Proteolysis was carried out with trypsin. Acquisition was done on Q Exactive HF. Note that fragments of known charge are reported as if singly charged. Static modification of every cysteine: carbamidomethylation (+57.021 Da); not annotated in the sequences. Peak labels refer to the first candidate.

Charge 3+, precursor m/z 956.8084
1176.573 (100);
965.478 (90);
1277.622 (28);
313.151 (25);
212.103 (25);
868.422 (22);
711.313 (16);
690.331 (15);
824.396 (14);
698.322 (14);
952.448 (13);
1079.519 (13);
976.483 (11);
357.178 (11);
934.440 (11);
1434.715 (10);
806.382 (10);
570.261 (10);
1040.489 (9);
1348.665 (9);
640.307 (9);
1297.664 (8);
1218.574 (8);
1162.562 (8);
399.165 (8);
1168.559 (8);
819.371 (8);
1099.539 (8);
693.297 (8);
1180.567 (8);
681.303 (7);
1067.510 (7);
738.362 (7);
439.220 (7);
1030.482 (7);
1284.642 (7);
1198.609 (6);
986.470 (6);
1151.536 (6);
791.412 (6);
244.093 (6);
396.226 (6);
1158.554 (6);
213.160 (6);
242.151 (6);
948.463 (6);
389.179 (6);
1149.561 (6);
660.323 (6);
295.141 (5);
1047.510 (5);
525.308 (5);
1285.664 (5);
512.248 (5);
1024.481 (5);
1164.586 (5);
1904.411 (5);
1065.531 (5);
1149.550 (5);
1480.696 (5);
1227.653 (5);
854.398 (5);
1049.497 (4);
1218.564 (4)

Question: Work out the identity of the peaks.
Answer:
1176.573 y10
965.478 y8
1277.622 y11
313.151 int(PNT)
212.103 int(PN)
868.422 y7
711.313 int(PNTPWD)
690.331 int(PGIQMY)
698.322 y5
1079.519 y9
357.178 int(DIQ)
1434.715 p++
570.261 y4
1348.665 y12
640.307 int(PWDIQ)
399.165 int(PWD)
439.220 y3
791.412 b7-NH3
244.093 int(DQ)
396.226 int(PGIQ)
1158.554 y10-H2O
213.160 b2
242.151 int(IQ)
295.141 int(PNT-H2O)
525.308 b5
512.248 int(PWDI)

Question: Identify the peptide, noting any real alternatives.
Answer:
* VLPNTPWDIQLDQATPNPGIQMYEK - high

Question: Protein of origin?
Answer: glucokinase (SMACR_01265, A0A8S8ZXR2), residues 479 to 503.

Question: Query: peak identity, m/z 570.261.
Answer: The ion at m/z 570.261 is y4, corresponding to the last 4 residues (MYEK), charge 1+.

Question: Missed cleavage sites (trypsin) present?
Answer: No.